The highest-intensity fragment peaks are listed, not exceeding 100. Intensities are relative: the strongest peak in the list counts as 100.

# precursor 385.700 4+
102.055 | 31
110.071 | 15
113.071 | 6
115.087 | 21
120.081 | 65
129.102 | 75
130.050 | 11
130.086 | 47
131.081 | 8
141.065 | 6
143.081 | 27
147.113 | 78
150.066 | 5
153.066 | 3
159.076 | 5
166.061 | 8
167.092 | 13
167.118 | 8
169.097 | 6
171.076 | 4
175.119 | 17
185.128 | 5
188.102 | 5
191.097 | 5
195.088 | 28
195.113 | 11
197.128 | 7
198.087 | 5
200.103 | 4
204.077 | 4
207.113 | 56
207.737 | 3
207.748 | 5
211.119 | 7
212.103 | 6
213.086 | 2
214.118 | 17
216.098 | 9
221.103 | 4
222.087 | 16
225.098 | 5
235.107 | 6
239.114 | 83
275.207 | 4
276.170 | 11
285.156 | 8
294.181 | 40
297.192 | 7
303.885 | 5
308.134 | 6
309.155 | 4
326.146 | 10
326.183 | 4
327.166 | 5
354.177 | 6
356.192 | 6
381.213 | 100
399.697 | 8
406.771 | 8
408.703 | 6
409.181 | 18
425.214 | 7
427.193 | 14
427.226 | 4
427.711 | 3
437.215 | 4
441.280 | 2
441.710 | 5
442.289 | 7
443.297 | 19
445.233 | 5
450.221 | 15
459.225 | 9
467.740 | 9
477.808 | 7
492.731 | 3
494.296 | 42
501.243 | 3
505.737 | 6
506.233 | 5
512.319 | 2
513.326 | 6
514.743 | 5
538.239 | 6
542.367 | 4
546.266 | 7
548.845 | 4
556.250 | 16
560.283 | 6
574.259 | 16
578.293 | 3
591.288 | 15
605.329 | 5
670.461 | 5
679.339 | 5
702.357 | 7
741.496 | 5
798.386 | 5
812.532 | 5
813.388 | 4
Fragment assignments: 147.11 y1, 294.18 y2, 381.21 y3, 494.30 y4, 239.11 b2, 326.15 b3, 427.19 b4, 574.26 b5, 702.36 b6, 408.70 b7(2+), 459.23 b8(2+), 129.10 y1-H2O, 130.09 y1-NH3, 276.17 y2-H2O, 605.33 y5-H2O, 221.10 b2-H2O, 308.13 b3-H2O, 409.18 b4-H2O, 556.25 b5-H2O, 798.39 b7-H2O, 399.70 b7-H2O(2+), 450.22 b8-H2O(2+), 514.74 b9-H2O(2+), 211.12 a2, 546.27 a5, 188.10 NT-CO internal, 198.09 NT-H2O internal, 207.11 SF-CO internal, 216.10 NT internal, 225.10 HS internal, 235.11 SF internal, 102.06 E immonium, 110.07 H immonium, 120.08 F immonium
Potential peptides:
1. THSTFKNTEISFK - very strong, 99%
Molecular formula: C69H106N18O22; Calculated mass: 1538.7729 Da; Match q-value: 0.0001; Organism: Homo sapiens; Measured neutral mass: 1538.771 Da

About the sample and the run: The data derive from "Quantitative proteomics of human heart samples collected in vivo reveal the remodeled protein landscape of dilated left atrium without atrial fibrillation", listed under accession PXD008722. organism=Homo sapiens. Enzymatic digestion was performed using trypsin. MS instrument: Q Exactive | fragmentation: HCD.